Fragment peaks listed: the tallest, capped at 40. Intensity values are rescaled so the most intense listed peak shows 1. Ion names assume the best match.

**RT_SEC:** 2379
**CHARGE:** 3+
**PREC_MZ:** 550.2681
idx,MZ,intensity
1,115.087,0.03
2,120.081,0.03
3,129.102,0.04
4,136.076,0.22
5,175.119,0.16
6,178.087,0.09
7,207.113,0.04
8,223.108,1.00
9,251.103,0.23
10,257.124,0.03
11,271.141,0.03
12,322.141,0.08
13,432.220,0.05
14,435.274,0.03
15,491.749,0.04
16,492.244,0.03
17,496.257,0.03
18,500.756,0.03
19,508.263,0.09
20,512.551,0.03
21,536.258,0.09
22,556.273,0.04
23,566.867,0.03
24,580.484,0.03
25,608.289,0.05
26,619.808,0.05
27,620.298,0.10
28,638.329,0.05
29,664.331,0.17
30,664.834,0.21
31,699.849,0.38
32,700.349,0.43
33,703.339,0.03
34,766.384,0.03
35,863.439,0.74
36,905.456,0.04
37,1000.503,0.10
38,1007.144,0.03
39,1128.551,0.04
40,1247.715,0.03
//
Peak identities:
m/z 136.076: imm Y
m/z 175.119: y1
m/z 223.108: a2
m/z 251.103: b2
m/z 257.124: int(QQ)
m/z 271.141: int(AAQ)
m/z 322.141: b3
m/z 432.220: y8 2+
m/z 491.749: y9-H2O 2+
m/z 492.244: y9-NH3 2+
m/z 496.257: y4
m/z 500.756: y9 2+
m/z 556.273: y10-NH3 2+
m/z 619.808: y11-H2O 2+
m/z 620.298: y11-NH3 2+
m/z 638.329: y6
m/z 664.331: y12 2+
m/z 664.834: y12 2+ 13C
m/z 699.849: y13 2+
m/z 700.349: y13 2+ 13C
m/z 766.384: y7
m/z 863.439: y8
m/z 1000.503: y9
m/z 1128.551: y10
Ranked matches: {"SYAAQQHPQAAASYR": 0.99}
Mods: none; Monoisotopic mass: 1647.7754 Da; Mass error: +4.3 ppm; Explained intensity: 86%; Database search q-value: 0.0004; Protein's organism: Mus musculus; Measured neutral mass: 1647.782 Da; Termini: one end was not made by the enzyme; Order not shown by the fragments: S1-Y2, A4-Q5, A12-Y14

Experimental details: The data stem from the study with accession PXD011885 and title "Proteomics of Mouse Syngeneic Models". The sample was sourced from Mus musculus. Sample conditions: strain: EL4; tumor type: T cell lymphoma; extract: membrane-enriched fraction. Protein cleavage by trypsin. How were the spectra acquired? On Q Exactive, using HCD.